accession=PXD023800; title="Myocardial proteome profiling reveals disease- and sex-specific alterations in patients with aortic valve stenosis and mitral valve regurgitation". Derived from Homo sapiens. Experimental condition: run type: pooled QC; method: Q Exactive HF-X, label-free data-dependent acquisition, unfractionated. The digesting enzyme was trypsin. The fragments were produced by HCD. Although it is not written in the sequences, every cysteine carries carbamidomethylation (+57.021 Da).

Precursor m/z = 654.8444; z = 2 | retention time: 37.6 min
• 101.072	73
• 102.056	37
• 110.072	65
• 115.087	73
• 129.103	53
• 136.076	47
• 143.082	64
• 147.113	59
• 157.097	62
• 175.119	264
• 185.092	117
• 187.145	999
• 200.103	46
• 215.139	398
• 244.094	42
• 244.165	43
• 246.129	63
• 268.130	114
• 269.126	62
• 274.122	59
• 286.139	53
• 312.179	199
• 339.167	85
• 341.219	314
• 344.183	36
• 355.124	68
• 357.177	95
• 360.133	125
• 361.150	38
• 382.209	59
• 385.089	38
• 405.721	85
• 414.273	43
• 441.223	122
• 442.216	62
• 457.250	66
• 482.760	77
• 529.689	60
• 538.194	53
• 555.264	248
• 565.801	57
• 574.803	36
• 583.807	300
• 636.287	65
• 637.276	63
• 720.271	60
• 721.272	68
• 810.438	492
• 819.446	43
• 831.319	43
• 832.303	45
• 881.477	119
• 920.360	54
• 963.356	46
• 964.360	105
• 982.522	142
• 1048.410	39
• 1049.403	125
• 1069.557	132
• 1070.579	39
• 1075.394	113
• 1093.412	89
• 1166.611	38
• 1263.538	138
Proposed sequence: AAPSTAPAEATPPK
Conf.: very high
PTMs: none | Molecular formula: C57H93N15O20 | Theoretical neutral mass: 1307.6721 Da | Mass error: +1.6 ppm | Matched intensity: 33% | Cleavages seen: 8 of 13 | Species: Homo sapiens | Precursor neutral mass: 1307.674 Da | Order not shown by the fragments: P7-T11
Fragment assignments: y1 147.113, y2 244.165, y3 341.219, y8 810.438, y8^2+ 405.721, y9 881.477, y10 982.522, y11 1069.557, y12 1166.611, y12^2+ 583.807, b2 143.082, y1-H2O 129.103, y10-H2O^2+ 482.760, y12-H2O^2+ 574.803, a2 115.087, internal-PST-H2O 268.130, internal-PST 286.139, internal-APST 357.177, imm. E 102.056